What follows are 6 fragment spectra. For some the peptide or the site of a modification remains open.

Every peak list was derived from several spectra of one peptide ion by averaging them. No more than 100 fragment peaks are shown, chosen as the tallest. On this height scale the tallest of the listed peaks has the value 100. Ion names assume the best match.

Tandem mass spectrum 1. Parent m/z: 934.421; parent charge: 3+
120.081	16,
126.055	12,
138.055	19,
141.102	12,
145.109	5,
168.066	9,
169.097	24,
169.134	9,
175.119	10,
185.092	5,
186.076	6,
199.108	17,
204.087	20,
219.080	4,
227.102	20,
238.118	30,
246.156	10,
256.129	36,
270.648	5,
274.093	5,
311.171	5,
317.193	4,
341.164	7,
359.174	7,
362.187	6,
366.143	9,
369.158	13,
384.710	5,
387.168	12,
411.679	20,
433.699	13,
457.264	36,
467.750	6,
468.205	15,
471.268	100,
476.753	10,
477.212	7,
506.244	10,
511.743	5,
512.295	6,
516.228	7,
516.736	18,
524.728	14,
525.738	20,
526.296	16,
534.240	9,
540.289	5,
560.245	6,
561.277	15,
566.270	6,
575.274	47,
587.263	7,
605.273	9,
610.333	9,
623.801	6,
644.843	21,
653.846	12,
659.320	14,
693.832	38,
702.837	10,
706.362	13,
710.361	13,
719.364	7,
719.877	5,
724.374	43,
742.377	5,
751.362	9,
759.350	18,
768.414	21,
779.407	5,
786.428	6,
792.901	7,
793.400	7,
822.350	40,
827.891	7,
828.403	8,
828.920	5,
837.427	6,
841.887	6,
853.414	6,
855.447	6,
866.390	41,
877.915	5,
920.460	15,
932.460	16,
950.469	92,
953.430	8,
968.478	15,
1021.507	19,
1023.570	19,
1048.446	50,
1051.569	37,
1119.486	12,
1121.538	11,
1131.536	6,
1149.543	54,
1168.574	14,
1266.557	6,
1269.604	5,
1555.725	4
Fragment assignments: 175.119: y1 +R, 246.156: y2 +A, 317.193: y3 +A, 471.268: y5 +PG, 822.350: y8 +PSS[+79.9663], 411.679: y8^2, 1048.446: y10 +PE, 524.728: y10^2, 1119.486: y11 +A, 560.245: y11^2, 1266.557: y12 +F, 751.362: b5, 866.390: b6 +D, 433.699: b6^2, 477.212: b7^2 +S, 525.738: b8^2 +P, 1149.543: b9 +V, 575.274: b9^2, 623.801: b10^2 +P, 659.320: b11^2 +A, 702.837: b12^2 +S, 841.887: b14^2 +MF, 540.289: y6-98, 270.648: y6-98^2, 724.374: y8-98, 853.414: y9-98, 950.469: y10-98, 1021.507: y11-98, 1168.574: y12-98, 457.264: b3-98, 768.414: b6-98, 384.710: b6-98^2, 855.447: b7-98, 468.205: b7-18^2, 476.753: b8-98^2, 516.736: b8-18^2, 1051.569: b9-98, 1131.536: b9-18, 566.270: b9-18^2, 610.333: b11-98^2, 653.846: b12-98^2, 693.832: b12-18^2, 719.364: b13-98^2, 759.350: b13-18^2, 792.901: b14-98^2, 1121.538: a9, 141.102: internal PA-28, 169.097: internal PA, 185.092: internal SP, 199.108: internal PE-28, 219.080: internal SM, 227.102: internal PE, 238.118: internal PAS-18, 256.129: internal PAS, 366.143: internal SMF, 387.168: internal PASM, 534.240: internal PASMF, 605.273: internal PASMFA, 120.081: imm F, 145.109: cleaved tag, 719.877: b13-98^2 iso1, 793.400: b14-98^2 iso1
Likeliest peptide: [+144.1021]-SRS[+79.9663]PVDSPVPASMFAPEPSS[+79.9663]PGAAR (prob. 85%) / [+144.1021]-S[+79.9663]RSPVDSPVPASMFAPEPSS[+79.9663]PGAAR (prob. 10%)
The fragments leave the site open.

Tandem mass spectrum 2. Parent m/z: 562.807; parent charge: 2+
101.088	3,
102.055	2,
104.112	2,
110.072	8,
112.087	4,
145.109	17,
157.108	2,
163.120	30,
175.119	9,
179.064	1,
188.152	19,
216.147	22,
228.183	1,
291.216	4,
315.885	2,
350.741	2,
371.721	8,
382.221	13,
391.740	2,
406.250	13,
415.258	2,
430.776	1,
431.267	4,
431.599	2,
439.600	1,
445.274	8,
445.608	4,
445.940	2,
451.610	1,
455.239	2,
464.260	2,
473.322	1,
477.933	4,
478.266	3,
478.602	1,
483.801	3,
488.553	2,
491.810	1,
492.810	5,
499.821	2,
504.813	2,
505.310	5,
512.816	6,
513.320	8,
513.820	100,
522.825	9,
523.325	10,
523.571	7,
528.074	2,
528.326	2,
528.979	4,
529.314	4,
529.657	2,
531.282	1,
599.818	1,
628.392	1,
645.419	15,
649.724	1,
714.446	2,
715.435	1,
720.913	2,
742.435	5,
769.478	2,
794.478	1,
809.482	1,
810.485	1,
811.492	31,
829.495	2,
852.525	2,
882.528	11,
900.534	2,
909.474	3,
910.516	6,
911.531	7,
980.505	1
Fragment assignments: 175.119: y1 +R, 645.419: y4 +PTK[+144.1021], 909.474: y6 +PS[+79.9663], 455.239: y6^2, 216.147: b1 +[+144.1021]-A, 157.108: y1-18, 628.392: y4-17, 714.446: y5-98, 811.492: y6-98, 406.250: y6-98^2, 382.221: b3-98, 852.525: b6-98, 188.152: a1, 513.820: parent-98^2, 112.087: imm R-17, 145.109: cleaved tag
Likeliest peptide: [+144.1021]-APS[+79.9663]PTK[+144.1021]R (prob. 99%)

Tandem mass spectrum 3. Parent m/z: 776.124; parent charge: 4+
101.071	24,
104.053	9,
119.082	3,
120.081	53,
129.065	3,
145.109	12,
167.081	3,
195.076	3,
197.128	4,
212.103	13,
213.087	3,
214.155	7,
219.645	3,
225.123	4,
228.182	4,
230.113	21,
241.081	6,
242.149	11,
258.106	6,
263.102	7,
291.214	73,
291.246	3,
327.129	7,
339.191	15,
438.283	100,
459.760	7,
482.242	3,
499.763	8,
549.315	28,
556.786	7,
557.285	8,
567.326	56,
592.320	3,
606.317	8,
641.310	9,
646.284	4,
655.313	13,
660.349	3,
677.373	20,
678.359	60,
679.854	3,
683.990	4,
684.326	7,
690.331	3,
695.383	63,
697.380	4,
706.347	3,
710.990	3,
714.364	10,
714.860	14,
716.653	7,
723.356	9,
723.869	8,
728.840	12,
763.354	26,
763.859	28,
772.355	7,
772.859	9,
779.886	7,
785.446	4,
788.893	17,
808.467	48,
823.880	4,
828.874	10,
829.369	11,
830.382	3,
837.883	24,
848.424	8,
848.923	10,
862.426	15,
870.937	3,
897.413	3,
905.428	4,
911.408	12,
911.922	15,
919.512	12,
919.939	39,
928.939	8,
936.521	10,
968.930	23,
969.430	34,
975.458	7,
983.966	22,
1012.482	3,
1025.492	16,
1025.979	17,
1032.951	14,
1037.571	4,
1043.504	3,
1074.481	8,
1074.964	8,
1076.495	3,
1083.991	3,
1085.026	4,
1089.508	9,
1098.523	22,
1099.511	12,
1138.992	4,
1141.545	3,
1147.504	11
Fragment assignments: 291.214: y1 +K[+144.1021], 438.283: y2 +F, 219.645: y2^2, 567.326: y3 +E, 695.383: y4 +Q, 808.467: y5 +I, 936.521: y6 +Q, 1037.571: y7 +T, 714.364: y10^2 +FDQ, 779.886: y11^2 +M, 785.446: b6, 655.313: b11^2, 728.840: b12^2 +F, 772.355: b13^2 +S, 837.883: b14^2 +M, 911.408: b15^2 +F, 968.930: b16^2 +D, 646.284: b16^3, 1032.951: b17^2 +Q, 1147.504: b19^2 +TQ, 549.315: y3-18, 677.373: y4-18, 678.359: y4-17, 339.191: y4-18^2, 919.512: y6-17, 459.760: y6-18^2, 499.763: b9-98^2, 556.786: b10-98^2, 606.317: b11-98^2, 679.854: b12-98^2, 763.354: b13-18^2, 788.893: b14-98^2, 828.874: b14-18^2, 829.369: b14-17^2, 862.426: b15-98^2, 919.939: b16-98^2, 983.966: b17-98^2, 1074.481: b18-18^2, 1074.964: b18-17^2, 1098.523: b19-98^2, 1138.992: b19-17^2, 129.065: internal AG, 212.103: internal QT-18, 214.155: internal QI-28, 230.113: internal QT, 242.149: internal QI, 258.106: internal QE, 263.102: internal FD, 101.071: imm Q, 104.053: imm M, 120.081: imm F, 145.109: cleaved tag, 557.285: b10-98^2 iso1, 714.860: y10^2 iso1, 763.859: b13-18^2 iso1, 772.859: b13^2 iso1, 911.922: b15^2 iso1, 969.430: b16^2 iso1
Likeliest peptide: [+144.1021]-RRAGAEGSS[+79.9663]NVFSMFDQTQIQEFK[+144.1021] (prob. 55%) / [+144.1021]-RRAGAEGS[+79.9663]SNVFSMFDQTQIQEFK[+144.1021] (prob. 45%)
The fragments leave the site open.

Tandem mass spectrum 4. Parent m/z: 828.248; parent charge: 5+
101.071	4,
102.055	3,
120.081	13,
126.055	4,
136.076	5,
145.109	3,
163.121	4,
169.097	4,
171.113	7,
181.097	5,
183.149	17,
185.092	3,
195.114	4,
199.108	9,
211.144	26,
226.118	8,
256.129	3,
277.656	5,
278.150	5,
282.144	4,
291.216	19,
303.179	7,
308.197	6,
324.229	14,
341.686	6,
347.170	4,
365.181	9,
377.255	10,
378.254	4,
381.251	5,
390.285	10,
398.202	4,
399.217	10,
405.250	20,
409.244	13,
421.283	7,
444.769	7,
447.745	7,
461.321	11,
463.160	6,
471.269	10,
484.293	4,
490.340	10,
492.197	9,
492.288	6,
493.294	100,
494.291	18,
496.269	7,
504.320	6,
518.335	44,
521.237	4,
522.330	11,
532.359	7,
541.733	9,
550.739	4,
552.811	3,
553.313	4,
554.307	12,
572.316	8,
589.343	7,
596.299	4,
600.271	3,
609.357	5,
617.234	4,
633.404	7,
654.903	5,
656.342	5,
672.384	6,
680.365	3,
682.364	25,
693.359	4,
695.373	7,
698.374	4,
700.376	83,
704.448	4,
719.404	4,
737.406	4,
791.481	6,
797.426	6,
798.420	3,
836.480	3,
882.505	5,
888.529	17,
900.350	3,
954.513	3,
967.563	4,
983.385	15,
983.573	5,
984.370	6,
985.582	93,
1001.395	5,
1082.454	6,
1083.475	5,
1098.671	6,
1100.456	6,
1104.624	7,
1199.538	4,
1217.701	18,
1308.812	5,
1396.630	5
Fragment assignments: 291.216: y1 +K[+144.1021], 390.285: y2 +V, 461.321: y3 +A, 532.359: y4 +A, 633.404: y5 +T, 704.448: y6 +A, 791.481: y7 +S, 888.529: y8 +P, 444.769: y8^2, 985.582: y9 +P, 493.294: y9^2, 1098.671: y10 +L, 1308.812: y12 +PL, 654.903: y12^2, 303.179: b2 +[+144.1021]-AS, 471.269: b4 +PA, 572.316: b5 +T, 700.376: b6 +Q, 797.426: b7 +P, 1104.624: b10 +PPL, 1217.701: b11 +L, 308.197: y5-18^2, 967.563: y9-18, 484.293: y9-18^2, 554.307: b5-18, 682.364: b6-18, 672.384: a6, 169.097: internal PA, 171.113: internal AV, 181.097: internal PT-18, 183.149: internal PL-28, 185.092: internal SP, 195.114: internal PP, 199.108: internal PT, 211.144: internal PL, 226.118: internal QP, 256.129: internal SPA, 282.144: internal PPS, 324.229: internal PLL, 398.202: internal PATQ, 405.250: internal PPPL, 409.244: internal PTPL, 421.283: internal PPLL, 463.160: internal PPST[+79.9663], 518.335: internal PPPLL, 522.330: internal PTPLL, 617.234: internal PPST[+79.9663]PG, 101.071: imm Q, 145.109: cleaved tag, 798.420: b7 iso1
Likeliest peptide: [+144.1021]-ASPATQPPPLLPPST[+79.9663]PGPDATVVGSAPTPLLPPSATAAVK[+144.1021] (prob. 30%) / [+144.1021]-ASPATQPPPLLPPSTPGPDATVVGSAPT[+79.9663]PLLPPSATAAVK[+144.1021] (prob. 20%) / [+144.1021]-ASPATQPPPLLPPS[+79.9663]TPGPDATVVGSAPTPLLPPSATAAVK[+144.1021] (prob. 15%) / [+144.1021]-ASPATQPPPLLPPSTPGPDATVVGS[+79.9663]APTPLLPPSATAAVK[+144.1021] (prob. 15%)
The fragments leave the site open.

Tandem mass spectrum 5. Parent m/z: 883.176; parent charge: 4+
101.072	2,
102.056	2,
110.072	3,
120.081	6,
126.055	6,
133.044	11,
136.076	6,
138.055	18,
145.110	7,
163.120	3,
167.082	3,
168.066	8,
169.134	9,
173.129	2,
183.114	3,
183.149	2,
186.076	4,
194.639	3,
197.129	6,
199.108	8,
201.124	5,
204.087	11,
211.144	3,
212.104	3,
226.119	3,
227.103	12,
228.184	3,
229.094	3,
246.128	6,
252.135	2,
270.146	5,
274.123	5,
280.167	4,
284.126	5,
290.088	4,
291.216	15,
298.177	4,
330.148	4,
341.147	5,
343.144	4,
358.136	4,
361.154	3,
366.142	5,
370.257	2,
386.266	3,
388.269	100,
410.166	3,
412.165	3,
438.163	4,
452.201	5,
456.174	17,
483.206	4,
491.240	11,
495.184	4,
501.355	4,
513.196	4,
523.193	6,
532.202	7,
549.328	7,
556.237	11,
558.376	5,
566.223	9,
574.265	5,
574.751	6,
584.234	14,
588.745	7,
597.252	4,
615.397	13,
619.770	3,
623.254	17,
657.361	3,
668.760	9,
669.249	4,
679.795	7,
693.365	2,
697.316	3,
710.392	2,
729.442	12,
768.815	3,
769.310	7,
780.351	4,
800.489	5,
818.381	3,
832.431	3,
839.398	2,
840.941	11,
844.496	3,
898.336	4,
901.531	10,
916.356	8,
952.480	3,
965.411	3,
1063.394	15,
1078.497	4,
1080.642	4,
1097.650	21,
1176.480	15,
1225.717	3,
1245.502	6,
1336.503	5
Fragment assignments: 291.216: y1 +K[+144.1021], 388.269: y2 +P, 194.639: y2^2, 501.355: y3 +L, 558.376: y4 +G, 615.397: y5 +G, 729.442: y6 +N, 901.531: y8 +TA, 1097.650: y10 +PV, 549.328: y10^2, 1225.717: y12 +GA, 840.941: y17^2, 916.356: b6, 1063.394: b7 +M[+15.9949], 1176.480: b8 +I, 1336.503: b9 +C[+57.0215], 370.257: y2-18, 832.431: y17-17^2, 491.240: b3-98, 669.249: b4-17, 769.310: b5-18, 818.381: b6-98, 965.411: b7-98, 1078.497: b8-98, 169.134: internal PV-28, 173.129: internal IS-28, 183.114: internal IS-18, 183.149: internal LP-28, 197.129: internal PV, 199.108: internal PT, 201.124: internal IS, 211.144: internal LP, 226.119: internal GAP, 227.103: internal PE, 229.094: internal NGG, 246.128: internal IC[+57.0215]-28, 274.123: internal IC[+57.0215], 280.167: internal PVT-18, 284.126: internal PEG, 298.177: internal PVT, 341.147: internal PEGG, 343.144: internal C[+57.0215]IS-18, 361.154: internal C[+57.0215]IS, 456.174: internal PEGGD, 513.196: internal PEGGDG, 102.056: imm E, 133.044: imm C(cam), 136.076: imm Y, 145.110: cleaved tag
Likeliest peptide: [+144.1021]-NYS[+79.9663]PTEM[+15.9949]IC[+57.0215]ISSLLPEGGDGAPVTANGGLPK[+144.1021] (prob. 95%)

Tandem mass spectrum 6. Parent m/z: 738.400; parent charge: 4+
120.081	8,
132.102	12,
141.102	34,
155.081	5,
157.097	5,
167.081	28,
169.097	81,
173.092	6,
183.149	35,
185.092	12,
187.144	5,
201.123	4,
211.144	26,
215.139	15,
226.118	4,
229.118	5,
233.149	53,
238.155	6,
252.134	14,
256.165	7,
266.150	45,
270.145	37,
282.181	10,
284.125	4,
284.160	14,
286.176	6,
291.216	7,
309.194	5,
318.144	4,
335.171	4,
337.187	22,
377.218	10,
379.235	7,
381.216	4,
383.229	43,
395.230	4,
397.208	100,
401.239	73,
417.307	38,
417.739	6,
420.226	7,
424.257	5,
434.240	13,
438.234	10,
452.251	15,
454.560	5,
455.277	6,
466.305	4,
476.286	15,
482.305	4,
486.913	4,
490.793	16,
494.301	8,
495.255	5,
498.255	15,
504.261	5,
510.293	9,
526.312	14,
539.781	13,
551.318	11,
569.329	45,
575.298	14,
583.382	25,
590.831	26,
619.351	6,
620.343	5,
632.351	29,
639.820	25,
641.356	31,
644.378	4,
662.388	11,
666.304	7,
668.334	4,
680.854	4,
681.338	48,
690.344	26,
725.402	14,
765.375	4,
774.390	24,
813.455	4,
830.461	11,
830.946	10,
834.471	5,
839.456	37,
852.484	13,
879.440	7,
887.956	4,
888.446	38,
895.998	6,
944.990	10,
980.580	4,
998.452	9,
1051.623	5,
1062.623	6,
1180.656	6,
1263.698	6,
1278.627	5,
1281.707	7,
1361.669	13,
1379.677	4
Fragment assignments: 132.102: y1 +L, 233.149: y2 +T, 401.239: y4 +PA, 569.329: y6 +PA, 852.484: y9 +PSV, 1062.623: y11 +PL, 417.307: b1 +[+144.1021]-K[+144.1021], 504.261: b6^2, 539.781: b7^2 +A, 575.298: b8^2 +A, 1278.627: b9 +E, 639.820: b9^2, 1379.677: b10 +T, 690.344: b10^2, 774.390: b12^2 +PA, 888.446: b14^2 +LD, 944.990: b15^2 +L, 215.139: y2-18, 286.176: y3-18, 383.229: y4-18, 551.318: y6-18, 834.471: y9-18, 583.382: b3-98, 455.277: b6-98^2, 495.255: b6-18^2, 980.580: b7-98, 490.793: b7-98^2, 1051.623: b8-98, 526.312: b8-98^2, 1180.656: b9-98, 590.831: b9-98^2, 1281.707: b10-98, 1361.669: b10-18, 641.356: b10-98^2, 725.402: b12-98^2, 839.456: b14-98^2, 895.998: b15-98^2, 141.102: internal PA-28, 155.081: internal AT-18, 157.097: internal PS-28, 167.081: internal PS-18, 169.097: internal PA, 173.092: internal AT, 183.149: internal LP-28, 185.092: internal PS, 201.123: internal LD-28, 211.144: internal LP, 229.118: internal LD, 252.134: internal TPA-18, 266.150: internal PAP, 270.145: internal TPA, 282.181: internal PAL, 284.160: internal PSV, 337.187: internal PAPA, 381.216: internal PSVP, 395.230: internal PLPS, 397.208: internal PALD, 438.234: internal PAPAT, 452.251: internal PSVPA, 494.301: internal PLPSV, 510.293: internal PALDL
Likeliest peptide: [+144.1021]-K[+144.1021]PS[+79.9663]PTQAAETPALDLPLPSVPAPATL (prob. 98%)

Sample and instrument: Taxonomy: Mus musculus. The spectra were recorded with HCD fragmentation.